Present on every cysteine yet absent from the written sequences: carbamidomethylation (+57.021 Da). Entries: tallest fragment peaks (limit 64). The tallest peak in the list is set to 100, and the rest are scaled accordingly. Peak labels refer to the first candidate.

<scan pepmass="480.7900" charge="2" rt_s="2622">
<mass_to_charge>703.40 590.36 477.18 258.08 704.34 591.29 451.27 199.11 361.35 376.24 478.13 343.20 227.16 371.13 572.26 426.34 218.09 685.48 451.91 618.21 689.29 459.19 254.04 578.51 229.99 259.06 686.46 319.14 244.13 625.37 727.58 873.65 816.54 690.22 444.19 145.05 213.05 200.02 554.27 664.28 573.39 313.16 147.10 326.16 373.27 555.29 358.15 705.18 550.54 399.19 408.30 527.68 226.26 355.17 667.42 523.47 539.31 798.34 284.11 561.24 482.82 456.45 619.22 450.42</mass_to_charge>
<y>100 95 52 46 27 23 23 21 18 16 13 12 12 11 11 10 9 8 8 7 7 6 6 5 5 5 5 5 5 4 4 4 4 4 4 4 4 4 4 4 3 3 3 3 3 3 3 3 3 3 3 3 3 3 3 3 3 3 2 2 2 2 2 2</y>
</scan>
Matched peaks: 147.10: y1+ +K, 218.09: y2+ +A, 319.14: y3+ +T, 376.24: y4+ +G, 477.18: y5+ +T, 590.36: y6+ +L, 703.40: y7+ +I, 816.54: y8+ +I, 145.05: b2+ +SG, 258.08: b3+ +I, 371.13: b4+ +I, 358.15: y4-H2O+, 459.19: y5-H2O+, 572.26: y6-H2O+, 343.20: a4+, 478.13: y5+ isotope, 573.39: y6-H2O+ isotope, 591.29: y6+ isotope, 704.34: y7+ isotope
Peptide candidates:
1. SGIILTGTAK (very high, 99%)
PTMs: none; Formula: C42H77N11O14; Monoisotopic mass: 959.5651 Da; Error: +0.3 ppm; Intensity explained: 65%; Backbone bonds with an ion: 8 of 9; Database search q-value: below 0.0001; Source protein: Co-chaperonin GroES (groES, D6GT66); Protein positions: 23-32; Protein's organism: Filifactor alocis; Precursor neutral mass: 959.565 Da; Order taken from the database: S1-G2

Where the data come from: Taxon: Filifactor alocis. The sample: material: cells; medium: fastidious anaerobe agar; time: 3 days; extract: tryptic digest (PreOmics iST). For digestion, trypsin was used. Fragment spectra were generated by HCD and measured on Orbitrap Fusion. Expect fragment mass errors of up to 0.5 m/z.